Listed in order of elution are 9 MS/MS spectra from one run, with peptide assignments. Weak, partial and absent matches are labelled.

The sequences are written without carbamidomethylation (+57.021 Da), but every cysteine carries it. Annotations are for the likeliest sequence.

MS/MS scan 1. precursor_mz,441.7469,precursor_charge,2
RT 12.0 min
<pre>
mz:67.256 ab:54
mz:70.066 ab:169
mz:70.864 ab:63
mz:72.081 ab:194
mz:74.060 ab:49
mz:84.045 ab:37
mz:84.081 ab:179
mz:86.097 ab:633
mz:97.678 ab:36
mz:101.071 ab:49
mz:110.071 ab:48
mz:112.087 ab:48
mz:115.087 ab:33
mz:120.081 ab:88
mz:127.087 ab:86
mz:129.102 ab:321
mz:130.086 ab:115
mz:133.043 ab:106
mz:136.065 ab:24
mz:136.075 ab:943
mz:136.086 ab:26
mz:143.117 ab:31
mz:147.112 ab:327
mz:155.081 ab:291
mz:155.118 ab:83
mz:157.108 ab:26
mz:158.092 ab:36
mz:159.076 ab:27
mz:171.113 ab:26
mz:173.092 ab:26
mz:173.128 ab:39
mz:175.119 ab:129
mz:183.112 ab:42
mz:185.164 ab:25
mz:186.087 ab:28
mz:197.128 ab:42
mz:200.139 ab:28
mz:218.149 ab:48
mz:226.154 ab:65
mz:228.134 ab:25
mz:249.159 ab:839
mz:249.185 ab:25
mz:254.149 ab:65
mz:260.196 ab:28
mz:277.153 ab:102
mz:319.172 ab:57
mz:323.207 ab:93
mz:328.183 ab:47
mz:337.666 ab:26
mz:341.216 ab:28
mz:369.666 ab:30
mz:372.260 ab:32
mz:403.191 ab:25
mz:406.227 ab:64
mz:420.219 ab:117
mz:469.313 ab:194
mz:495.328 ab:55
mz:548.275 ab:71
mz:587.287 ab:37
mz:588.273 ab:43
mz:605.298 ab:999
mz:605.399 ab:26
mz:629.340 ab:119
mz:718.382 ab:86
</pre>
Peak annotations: 70.07 = imm(P), 72.08 = imm(V), 84.08 = imm(K-NH3), 127.09 = a2, 129.10 = y1-H2O, 130.09 = y1-NH3, 133.04 = imm(C(cam)), 147.11 = y1, 155.08 = b2, 226.15 = a3, 254.15 = b3, 323.21 = internal-PPK, 372.26 = y3, 469.31 = y4, 629.34 = y5
Call: (+26.02)-AGVCPPKK
Estimated confidence: 40%
Precursor neutral mass: 881.479 Da

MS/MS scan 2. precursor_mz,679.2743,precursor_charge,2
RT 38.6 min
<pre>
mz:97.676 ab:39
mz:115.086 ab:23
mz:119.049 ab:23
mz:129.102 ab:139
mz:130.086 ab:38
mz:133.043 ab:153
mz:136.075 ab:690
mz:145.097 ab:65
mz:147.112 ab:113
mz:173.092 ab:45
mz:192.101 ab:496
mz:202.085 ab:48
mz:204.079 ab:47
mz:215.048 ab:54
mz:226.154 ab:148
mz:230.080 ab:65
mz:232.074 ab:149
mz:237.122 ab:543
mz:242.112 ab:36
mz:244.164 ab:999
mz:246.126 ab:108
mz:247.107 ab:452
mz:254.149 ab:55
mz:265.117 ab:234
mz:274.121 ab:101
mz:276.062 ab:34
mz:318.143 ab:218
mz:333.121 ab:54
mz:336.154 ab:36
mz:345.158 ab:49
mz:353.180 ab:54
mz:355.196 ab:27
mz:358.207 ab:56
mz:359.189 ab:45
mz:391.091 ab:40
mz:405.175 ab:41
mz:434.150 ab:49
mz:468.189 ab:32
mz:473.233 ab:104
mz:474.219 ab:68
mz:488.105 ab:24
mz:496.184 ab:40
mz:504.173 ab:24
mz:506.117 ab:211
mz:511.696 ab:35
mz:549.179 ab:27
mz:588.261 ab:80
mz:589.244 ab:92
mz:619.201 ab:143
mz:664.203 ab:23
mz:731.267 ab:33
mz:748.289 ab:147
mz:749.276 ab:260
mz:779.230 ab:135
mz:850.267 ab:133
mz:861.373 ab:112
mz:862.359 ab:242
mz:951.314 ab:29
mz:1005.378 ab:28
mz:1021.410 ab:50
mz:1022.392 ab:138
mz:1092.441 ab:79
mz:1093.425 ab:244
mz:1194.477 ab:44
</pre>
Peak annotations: 129.10 = y1-H2O, 130.09 = y1-NH3, 133.04 = imm(C(cam)), 136.08 = imm(Y), 145.10 = internal-TA-CO, 147.11 = y1, 173.09 = internal-TA, 204.08 = internal-AC-CO, 226.15 = y2-H2O, 232.07 = internal-AC, 237.12 = a2, 244.16 = y2, 246.13 = internal-CL-CO, 247.11 = b2-H2O, 265.12 = b2, 274.12 = internal-CL, 276.06 = internal-CD, 318.14 = b3-H2O, 333.12 = internal-TAC, 336.15 = b3, 345.16 = internal-ACL, 359.19 = y3, 391.09 = internal-CDD, 434.15 = internal-CLC, 468.19 = a4, 474.22 = y4, 496.18 = b4, 504.17 = internal-LCDD, 506.12 = internal-CDDN(+0.98), 511.70 = y8++, 549.18 = internal-CLCD, 589.24 = y5, 731.27 = y6-H2O, 749.28 = y6, 862.36 = y7, 1022.39 = y8, 1093.43 = y9, 1194.48 = y10
Call: YTACLCDDN(+0.98)PK
Estimated confidence: 95%
Precursor error: +1.1 ppm; Precursor neutral mass: 1356.534 Da

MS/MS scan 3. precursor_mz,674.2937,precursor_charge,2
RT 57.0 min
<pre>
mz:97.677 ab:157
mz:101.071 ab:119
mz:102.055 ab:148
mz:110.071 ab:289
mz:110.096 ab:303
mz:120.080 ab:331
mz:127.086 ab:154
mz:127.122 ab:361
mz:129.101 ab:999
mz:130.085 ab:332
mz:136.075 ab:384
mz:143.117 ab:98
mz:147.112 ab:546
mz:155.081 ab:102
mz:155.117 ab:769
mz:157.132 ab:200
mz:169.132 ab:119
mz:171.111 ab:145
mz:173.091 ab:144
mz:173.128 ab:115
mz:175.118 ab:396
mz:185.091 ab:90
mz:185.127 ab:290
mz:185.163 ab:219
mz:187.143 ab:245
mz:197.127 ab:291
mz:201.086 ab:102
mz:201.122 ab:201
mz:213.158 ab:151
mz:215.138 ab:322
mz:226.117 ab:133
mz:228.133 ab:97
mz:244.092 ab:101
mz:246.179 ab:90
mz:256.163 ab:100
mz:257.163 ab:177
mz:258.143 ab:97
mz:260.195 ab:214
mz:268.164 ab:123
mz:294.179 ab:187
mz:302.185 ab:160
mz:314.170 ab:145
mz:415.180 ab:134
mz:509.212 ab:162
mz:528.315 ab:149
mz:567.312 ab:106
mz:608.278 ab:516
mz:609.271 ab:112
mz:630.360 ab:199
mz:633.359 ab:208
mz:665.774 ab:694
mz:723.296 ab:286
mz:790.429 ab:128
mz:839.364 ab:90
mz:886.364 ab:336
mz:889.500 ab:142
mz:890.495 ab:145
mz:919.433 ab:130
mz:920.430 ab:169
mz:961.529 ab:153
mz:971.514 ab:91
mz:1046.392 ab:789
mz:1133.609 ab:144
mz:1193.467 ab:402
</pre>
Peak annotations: 120.08 = imm(F), 127.12 = a1, 136.08 = imm(Y), 155.12 = b1, 175.12 = y1, 302.19 = b2, 509.21 = y4, 608.28 = y5, 665.77 = p-NH3++, 723.30 = y6, 839.36 = b6, 886.36 = y7, 1046.39 = y8, 1193.47 = y9
Call: (+26.02)-KFCYDVSSCR
Estimated confidence: 85%
Precursor error: -1.4 ppm; Precursor neutral mass: 1346.573 Da

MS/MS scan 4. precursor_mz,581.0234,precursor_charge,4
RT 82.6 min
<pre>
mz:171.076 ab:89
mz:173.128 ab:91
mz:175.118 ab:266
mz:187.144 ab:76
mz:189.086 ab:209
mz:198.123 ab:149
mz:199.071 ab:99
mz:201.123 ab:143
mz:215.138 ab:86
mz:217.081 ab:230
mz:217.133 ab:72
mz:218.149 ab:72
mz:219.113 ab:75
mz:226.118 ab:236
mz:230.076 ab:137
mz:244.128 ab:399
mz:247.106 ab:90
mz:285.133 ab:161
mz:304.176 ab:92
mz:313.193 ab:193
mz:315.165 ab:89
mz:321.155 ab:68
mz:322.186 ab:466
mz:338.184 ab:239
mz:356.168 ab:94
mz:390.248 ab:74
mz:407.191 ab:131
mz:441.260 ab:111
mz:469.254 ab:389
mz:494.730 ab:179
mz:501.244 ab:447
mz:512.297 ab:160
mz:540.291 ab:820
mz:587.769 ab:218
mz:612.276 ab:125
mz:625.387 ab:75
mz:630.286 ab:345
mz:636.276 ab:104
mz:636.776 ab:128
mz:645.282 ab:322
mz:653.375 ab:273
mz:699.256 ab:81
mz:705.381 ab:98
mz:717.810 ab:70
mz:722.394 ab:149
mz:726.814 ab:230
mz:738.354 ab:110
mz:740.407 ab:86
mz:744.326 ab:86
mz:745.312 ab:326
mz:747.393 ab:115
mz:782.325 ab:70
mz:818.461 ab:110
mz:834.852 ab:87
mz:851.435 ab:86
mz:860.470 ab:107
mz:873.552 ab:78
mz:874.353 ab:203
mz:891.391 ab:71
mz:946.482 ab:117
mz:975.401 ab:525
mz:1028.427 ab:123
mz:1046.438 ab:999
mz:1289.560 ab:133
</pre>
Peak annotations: 173.13 = internal-IS-CO, 175.12 = y1, 189.09 = internal-SE-CO, 199.07 = internal-SE-H2O, 201.12 = internal-IS, 217.08 = internal-SE, 219.11 = internal-FA, 244.13 = internal-N(+0.98)K, 285.13 = internal-HF, 304.18 = b3-H2O, 315.17 = internal-N(+0.98)KA, 321.16 = y2-NH3, 322.19 = b3, 338.18 = y2, 356.17 = internal-HFA, 407.19 = internal-YN(+0.98)K, 441.26 = a4, 469.25 = b4, 501.24 = y3, 512.30 = a5, 540.29 = b5, 587.77 = y9++, 612.28 = y4-H2O, 630.29 = y4, 636.28 = y10-H2O++, 636.78 = y10-NH3++, 645.28 = y10++, 653.38 = b6, 717.81 = y11-H2O++, 722.39 = b7-H2O, 726.81 = y11++, 740.41 = b7, 745.31 = y5, 782.33 = y12-H2O++, 834.85 = y13++, 851.44 = b8-H2O, 874.35 = y6, 891.39 = y14++, 975.40 = y7, 1028.43 = y8-H2O, 1046.44 = y8, 1289.56 = y10
Call: ALHFAISEYN(+0.98)KATEDEYYR
Estimated confidence: 99%
Precursor error: -0.1 ppm; Precursor neutral mass: 2320.064 Da

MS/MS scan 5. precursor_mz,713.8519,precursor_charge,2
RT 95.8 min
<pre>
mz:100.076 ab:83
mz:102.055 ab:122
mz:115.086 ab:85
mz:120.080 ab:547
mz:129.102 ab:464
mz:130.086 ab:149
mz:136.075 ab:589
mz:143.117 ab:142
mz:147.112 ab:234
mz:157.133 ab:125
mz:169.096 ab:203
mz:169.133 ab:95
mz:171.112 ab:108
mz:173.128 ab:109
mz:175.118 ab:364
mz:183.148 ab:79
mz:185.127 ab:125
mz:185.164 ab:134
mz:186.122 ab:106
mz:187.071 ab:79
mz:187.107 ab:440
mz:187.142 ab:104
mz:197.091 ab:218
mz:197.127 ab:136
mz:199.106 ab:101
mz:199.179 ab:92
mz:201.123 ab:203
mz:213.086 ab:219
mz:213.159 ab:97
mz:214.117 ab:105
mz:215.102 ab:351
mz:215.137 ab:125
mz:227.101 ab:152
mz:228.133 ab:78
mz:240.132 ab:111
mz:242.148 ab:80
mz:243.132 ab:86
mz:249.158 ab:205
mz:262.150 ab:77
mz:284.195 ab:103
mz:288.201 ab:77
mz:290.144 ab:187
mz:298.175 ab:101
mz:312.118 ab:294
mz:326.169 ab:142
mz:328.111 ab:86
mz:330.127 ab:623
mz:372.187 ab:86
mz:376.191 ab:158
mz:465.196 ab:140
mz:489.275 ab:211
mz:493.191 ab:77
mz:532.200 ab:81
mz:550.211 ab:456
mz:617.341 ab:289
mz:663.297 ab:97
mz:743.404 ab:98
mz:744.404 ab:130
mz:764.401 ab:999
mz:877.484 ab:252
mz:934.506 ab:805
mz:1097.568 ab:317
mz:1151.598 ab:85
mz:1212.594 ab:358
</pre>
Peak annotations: 120.08 = imm(F), 136.08 = imm(Y), 143.12 = internal-GI-CO, 171.11 = internal-GI, 175.12 = y1, 187.11 = a2, 197.09 = b2-H2O, 215.10 = b2, 228.13 = internal-IN, 242.15 = internal-QI, 262.15 = y2, 312.12 = b3-H2O, 330.13 = b3, 376.19 = y3, 465.20 = a4, 489.28 = y4, 493.19 = b4, 532.20 = b5-H2O, 550.21 = b5, 663.30 = b6, 764.40 = y6, 877.48 = y7, 934.51 = y8, 1097.57 = y9, 1212.59 = y10
Call: (+26.02)-STDYGIFQINSR
Estimated confidence: 85%
Precursor error: +0.3 ppm; Precursor neutral mass: 1425.689 Da

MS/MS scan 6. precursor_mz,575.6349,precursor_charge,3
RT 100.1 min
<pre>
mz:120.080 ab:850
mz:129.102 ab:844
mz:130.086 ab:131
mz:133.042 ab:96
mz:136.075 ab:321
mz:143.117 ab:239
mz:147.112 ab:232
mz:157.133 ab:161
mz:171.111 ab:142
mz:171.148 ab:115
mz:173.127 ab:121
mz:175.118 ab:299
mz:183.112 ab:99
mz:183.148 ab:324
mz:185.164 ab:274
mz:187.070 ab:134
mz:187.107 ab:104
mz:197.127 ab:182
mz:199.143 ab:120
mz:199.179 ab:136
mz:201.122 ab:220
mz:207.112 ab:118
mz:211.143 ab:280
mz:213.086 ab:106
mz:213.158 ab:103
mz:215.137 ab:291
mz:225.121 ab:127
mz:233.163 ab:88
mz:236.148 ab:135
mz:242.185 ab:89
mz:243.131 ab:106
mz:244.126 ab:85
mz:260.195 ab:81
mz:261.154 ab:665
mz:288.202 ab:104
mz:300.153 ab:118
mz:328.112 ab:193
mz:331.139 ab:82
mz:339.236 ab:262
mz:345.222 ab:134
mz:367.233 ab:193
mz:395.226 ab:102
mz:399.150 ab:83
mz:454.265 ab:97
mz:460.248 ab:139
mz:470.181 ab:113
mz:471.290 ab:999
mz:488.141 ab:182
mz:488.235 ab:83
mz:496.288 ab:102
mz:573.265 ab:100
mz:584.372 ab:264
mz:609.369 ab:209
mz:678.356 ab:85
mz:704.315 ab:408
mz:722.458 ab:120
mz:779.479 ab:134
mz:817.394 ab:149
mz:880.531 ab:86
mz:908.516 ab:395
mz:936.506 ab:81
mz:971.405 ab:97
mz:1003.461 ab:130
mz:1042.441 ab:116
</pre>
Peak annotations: 133.04 = imm(C(cam)), 215.14 = a2, 225.12 = b2-H2O, 236.15 = y4++, 243.13 = b2, 244.13 = y2-NH3, 261.15 = y2, 300.15 = b3, 328.11 = internal-PDD, 331.14 = internal-GIC, 339.24 = internal-PIK, 395.23 = b4-H2O, 399.15 = internal-PDDA, 454.27 = y4-NH3, 470.18 = internal-PDDAA, 471.29 = y4, 488.14 = internal-CPDD, 573.27 = b5, 584.37 = y5, 971.41 = b9, 1042.44 = b10
Call: ELGICPDDAAVIPIKN
Estimated confidence: 99%
Precursor error: +0.8 ppm; Precursor neutral mass: 1723.883 Da

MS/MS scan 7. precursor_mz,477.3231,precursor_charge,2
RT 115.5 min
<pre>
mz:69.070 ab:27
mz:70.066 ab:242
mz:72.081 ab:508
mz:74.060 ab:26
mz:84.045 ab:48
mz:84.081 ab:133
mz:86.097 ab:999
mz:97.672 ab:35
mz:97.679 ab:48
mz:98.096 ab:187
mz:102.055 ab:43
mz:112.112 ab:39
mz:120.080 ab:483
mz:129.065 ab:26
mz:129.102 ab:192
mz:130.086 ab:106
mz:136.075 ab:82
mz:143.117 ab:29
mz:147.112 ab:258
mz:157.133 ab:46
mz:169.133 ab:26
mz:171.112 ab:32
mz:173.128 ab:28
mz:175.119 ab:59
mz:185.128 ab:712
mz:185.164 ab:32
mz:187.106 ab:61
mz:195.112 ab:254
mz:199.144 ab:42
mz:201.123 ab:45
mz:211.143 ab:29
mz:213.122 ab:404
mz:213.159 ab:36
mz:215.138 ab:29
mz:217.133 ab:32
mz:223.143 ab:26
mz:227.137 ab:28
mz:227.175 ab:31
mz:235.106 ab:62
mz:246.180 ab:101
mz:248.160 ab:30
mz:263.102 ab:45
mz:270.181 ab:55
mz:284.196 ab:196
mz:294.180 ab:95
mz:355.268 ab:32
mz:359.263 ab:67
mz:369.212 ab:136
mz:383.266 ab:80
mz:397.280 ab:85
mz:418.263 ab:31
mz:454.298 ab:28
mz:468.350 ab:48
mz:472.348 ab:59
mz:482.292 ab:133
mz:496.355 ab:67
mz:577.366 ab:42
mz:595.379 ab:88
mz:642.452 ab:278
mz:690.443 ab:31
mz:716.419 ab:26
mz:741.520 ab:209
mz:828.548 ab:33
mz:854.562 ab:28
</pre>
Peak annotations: 72.08 = imm(V), 84.08 = imm(K-NH3), 86.10 = imm(L/I), 98.10 = a1, 129.10 = y1-H2O, 130.09 = y1-NH3, 143.12 = internal-GL-CO, 147.11 = y1, 171.11 = internal-GL, 185.13 = a2, 185.16 = internal-LV-CO, 187.11 = internal-SV, 195.11 = b2-H2O, 213.12 = b2, 213.16 = internal-LV, 227.18 = internal-LL, 246.18 = y2, 270.18 = internal-VGL, 284.20 = a3, 294.18 = b3-H2O, 359.26 = y3, 369.21 = b4, 383.27 = internal-VGLL, 397.28 = internal-GLLL, 454.30 = a5, 472.35 = y4, 482.29 = b5, 577.37 = b6-H2O, 595.38 = b6, 642.45 = y6, 741.52 = y7, 828.55 = y8
Call: (+26.02)-VSVGLLLVK
Estimated confidence: 90%
Precursor error: -0.5 ppm; Precursor neutral mass: 952.632 Da

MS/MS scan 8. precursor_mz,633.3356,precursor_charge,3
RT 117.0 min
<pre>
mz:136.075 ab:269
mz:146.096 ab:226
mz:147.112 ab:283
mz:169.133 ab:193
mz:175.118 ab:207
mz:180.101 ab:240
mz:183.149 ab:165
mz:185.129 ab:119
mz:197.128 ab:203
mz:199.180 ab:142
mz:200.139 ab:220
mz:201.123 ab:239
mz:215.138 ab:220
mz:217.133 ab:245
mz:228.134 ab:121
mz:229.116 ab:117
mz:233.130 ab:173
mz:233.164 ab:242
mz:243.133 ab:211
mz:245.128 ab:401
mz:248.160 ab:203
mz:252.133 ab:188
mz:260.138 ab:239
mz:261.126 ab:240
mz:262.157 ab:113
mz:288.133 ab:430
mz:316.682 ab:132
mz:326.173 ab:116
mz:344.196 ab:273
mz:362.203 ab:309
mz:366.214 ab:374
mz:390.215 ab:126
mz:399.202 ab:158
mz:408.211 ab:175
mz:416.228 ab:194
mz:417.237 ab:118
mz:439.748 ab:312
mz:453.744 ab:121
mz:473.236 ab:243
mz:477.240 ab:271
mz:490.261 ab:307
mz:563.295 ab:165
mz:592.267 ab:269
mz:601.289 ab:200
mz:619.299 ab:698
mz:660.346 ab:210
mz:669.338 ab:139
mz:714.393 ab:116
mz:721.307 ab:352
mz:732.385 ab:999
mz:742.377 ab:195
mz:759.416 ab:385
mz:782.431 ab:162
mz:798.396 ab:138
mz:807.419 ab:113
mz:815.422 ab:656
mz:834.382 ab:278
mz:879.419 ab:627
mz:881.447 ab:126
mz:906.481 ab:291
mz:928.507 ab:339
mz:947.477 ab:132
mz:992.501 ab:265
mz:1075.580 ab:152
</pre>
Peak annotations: 146.10 = a1, 147.11 = y1, 215.14 = internal-IE-CO, 217.13 = internal-PF-CO, 233.13 = internal-LM(+15.99)-CO, 243.13 = internal-IE, 245.13 = internal-PF, 248.16 = y2, 260.14 = a2, 261.13 = internal-LM(+15.99), 288.13 = b2, 344.20 = y3-H2O, 362.20 = y3, 399.20 = b3-NH3, 416.23 = b3, 453.74 = b7++, 473.24 = y4-NH3, 490.26 = y4, 601.29 = y5-H2O, 619.30 = y5, 660.35 = b5, 732.39 = y6, 759.42 = b6, 815.42 = y7-CH4SO, 879.42 = y7, 906.48 = b7, 928.51 = y8-CH4SO, 992.50 = y8, 1075.58 = y9-CH4SO
Call: (+26.02)-FNKPFVFLM(+15.99)IEQNTK
Estimated confidence: 80%
Precursor neutral mass: 1896.985 Da

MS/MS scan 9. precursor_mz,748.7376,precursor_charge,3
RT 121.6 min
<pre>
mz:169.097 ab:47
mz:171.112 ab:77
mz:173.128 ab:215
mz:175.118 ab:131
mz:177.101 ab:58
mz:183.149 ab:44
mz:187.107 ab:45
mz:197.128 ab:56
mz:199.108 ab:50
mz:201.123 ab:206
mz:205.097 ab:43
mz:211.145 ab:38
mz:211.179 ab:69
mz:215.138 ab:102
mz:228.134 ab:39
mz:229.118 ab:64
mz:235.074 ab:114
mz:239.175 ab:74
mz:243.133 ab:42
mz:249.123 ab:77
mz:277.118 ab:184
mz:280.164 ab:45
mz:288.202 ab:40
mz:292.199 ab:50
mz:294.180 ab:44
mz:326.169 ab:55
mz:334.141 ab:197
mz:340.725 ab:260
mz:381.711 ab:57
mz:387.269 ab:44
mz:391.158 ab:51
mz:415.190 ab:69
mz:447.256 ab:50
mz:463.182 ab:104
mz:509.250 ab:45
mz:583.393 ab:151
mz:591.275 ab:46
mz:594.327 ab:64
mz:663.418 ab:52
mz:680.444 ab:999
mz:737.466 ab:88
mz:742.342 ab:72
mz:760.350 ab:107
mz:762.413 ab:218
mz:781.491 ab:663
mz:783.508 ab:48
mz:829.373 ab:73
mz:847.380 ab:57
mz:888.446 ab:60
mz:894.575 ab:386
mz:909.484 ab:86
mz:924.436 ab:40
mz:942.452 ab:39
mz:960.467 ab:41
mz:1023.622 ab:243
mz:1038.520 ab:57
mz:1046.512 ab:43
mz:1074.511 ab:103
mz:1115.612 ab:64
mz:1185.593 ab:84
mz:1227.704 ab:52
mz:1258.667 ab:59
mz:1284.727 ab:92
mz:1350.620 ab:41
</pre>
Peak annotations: 169.10 = internal-SV-H2O, 171.11 = internal-LG, 173.13 = internal-TV-CO, 175.12 = y1, 177.10 = internal-GF-CO, 187.11 = internal-SV, 197.13 = internal-PV, 199.11 = internal-PT, 201.12 = internal-TV, 205.10 = internal-GF, 215.14 = internal-IT, 228.13 = internal-LGG, 229.12 = internal-VQ(+0.98), 235.07 = b2, 243.13 = internal-EI, 249.12 = internal-FE-CO, 277.12 = internal-FE, 288.20 = y2, 292.20 = y5++, 294.18 = internal-PPV, 326.17 = internal-VQ(+0.98)P, 334.14 = b3, 340.73 = y6++, 387.27 = y3, 391.16 = internal-GGFE, 463.18 = b4, 583.39 = y5, 663.42 = y6-NH3, 680.44 = y6, 742.34 = b7-H2O, 760.35 = b7, 781.49 = y7, 829.37 = b8-H2O, 847.38 = b8, 894.58 = y8, 942.45 = b9-H2O, 960.47 = b9, 1023.62 = y9, 1046.51 = a11, 1074.51 = b11, 1227.70 = y11, 1284.73 = y12, 1350.62 = b13
Call: M(+15.99)SVQ(+0.98)PTVSLGGFEITPPVVLR
Estimated confidence: 98%
Precursor error: +1.7 ppm; Precursor neutral mass: 2243.191 Da

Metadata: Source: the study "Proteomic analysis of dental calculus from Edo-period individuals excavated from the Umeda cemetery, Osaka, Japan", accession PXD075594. Sample: Homo sapiens. Palaeoproteomic analysis of dental calculus from premodern commoners buried in an urban cemetery, used to identify dietary proteins and assess the accessibility of food items. Calculus from each individual was extracted separately, and EDTA and pellet fractions were analysed by LC-MS/MS alongside bone collagen stable isotope analysis. Experimental condition: material: dental calculus (archaeological). Digested with trypsin. Instrument used: Q Exactive Plus. Fragmentation used: HCD.